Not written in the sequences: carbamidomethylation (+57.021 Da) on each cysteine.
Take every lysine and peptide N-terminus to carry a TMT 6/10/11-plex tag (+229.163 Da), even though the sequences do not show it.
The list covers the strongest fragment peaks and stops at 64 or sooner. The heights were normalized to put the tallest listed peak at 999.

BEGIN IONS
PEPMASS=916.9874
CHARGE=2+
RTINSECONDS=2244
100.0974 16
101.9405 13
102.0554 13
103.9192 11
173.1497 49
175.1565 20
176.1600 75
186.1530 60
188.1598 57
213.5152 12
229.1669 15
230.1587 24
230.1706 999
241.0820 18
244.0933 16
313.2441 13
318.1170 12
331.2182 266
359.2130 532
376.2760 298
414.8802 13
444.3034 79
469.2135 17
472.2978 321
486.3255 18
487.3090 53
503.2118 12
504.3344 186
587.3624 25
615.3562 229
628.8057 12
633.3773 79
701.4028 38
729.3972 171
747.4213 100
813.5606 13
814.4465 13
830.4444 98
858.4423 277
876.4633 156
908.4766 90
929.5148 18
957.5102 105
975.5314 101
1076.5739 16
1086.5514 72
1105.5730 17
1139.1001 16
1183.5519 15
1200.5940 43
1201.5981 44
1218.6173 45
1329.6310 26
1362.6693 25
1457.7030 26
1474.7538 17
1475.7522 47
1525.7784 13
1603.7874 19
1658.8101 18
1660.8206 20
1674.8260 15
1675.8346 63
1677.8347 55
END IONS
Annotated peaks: 376.2760 [y1], 504.3344 [y2], 633.3773 [y3], 747.4213 [y4], 876.4633 [y5], 975.5314 [y6], 1218.6173 [y8], 1474.7538 [y10], 359.2130 [b1], 472.2978 [b2], 615.3562 [b3], 729.3972 [b4], 858.4423 [b5], 957.5102 [b6], 1086.5514 [b7], 1200.5940 [b8], 1329.6310 [b9], 1457.7030 [b10], 486.3255 [y2-H2O], 487.3090 [y2-NH3], 1201.5981 [y8-NH3], 331.2182 [a1], 444.3034 [a2], 587.3624 [a3], 701.4028 [a4], 830.4444 [a5], 929.5148 [a6], 908.4766 [precursor-NH3 2+], 244.0933 [int. NE], 102.0554 [immonium E], 230.1706 [tag ion]
Sequence: ELE(me)NEVENEQK
ID confidence: fairly confident
Mods: methylation on E3 | Molecular formula: C72[13C]8H131N17[15N]2O29 | Calculated monoisotopic mass: 1831.9569 Da | Precursor error: +1.8 ppm | Share of listed intensity explained: 85% | Bonds covered: 10 of 10 | Neutral mass: 1831.960 Da

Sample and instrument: Taxon: Mus musculus. Experimental condition: strain: C57BL/6 background; material: tibialis anterior muscle; health: mixed: healthy and Duchenne muscular dystrophy models; multiplexed genotypes: wild type, mdx, mdx52 (3 mice each); fraction: IEF fraction 26. Proteolysis: trypsin. Acquired on Q Exactive with HCD.